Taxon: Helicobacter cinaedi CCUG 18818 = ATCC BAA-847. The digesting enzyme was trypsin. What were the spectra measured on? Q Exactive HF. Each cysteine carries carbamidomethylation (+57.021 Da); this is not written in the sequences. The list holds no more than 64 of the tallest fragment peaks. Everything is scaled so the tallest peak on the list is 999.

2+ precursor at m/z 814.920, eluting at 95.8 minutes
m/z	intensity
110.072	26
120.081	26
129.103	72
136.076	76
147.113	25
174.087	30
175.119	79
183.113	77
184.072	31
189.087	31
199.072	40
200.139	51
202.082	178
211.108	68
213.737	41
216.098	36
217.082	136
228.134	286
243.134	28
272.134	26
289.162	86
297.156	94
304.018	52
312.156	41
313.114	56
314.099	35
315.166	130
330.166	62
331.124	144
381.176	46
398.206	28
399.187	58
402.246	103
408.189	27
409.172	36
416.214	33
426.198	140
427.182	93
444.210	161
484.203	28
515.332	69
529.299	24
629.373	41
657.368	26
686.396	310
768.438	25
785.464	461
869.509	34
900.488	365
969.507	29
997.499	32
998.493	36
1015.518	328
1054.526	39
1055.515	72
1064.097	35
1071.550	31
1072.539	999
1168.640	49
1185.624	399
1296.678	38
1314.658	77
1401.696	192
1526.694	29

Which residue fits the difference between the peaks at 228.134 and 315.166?
For a gap of 87.032, the match is serine (S), with residue mass 87.032.

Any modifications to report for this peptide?
Yes (deamidation on N7).

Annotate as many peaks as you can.
1072.539 -> y10, 785.464 -> y7, 1185.624 -> y11, 900.488 -> y8, 1015.518 -> y9, 686.396 -> y6, 228.134 -> b2, 1401.696 -> y13, 202.082 -> internal NS, 444.210 -> b4, 331.124 -> internal NSE, 426.198 -> b4-H2O, 217.082 -> internal SE, 315.166 -> b3, 402.246 -> y3, 297.156 -> b3-H2O, 427.182 -> b4-NH3, 289.162 -> y2, 175.119 -> y1, 1314.658 -> y12, 1055.515 -> y10-NH3, 515.332 -> y4, 211.108 -> b2-NH3, 330.166 -> internal SEL, 313.114 -> internal NSE-H2O, 200.139 -> a2, 312.156 -> internal SEL-H2O, 629.373 -> y5, 199.072 -> internal SE-H2O, 1054.526 -> y10-H2O, 998.493 -> y9-NH3, 416.214 -> a4, 997.499 -> y9-H2O, 184.072 -> internal NS-H2O, 189.087 -> internal SE-CO, 174.087 -> internal NS-CO, 243.134 -> internal EL, 272.134 -> y2-NH3, 768.438 -> y7-NH3

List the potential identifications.
INSELGN(deam)DVGNLLNR
Confidence in the match: 99%

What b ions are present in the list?
b2, b3 and b4.

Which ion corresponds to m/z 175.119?
m/z 175.119 is assigned as y1, that is, the last residue (R), charge 1+.

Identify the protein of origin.
Methionine--tRNA ligase (metG, A0ABN0BCT8), residues 349 to 363.

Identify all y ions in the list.
y1, y2, y3, y4, y5, y6, y7, y8, y9, y10, y11, y12 and y13.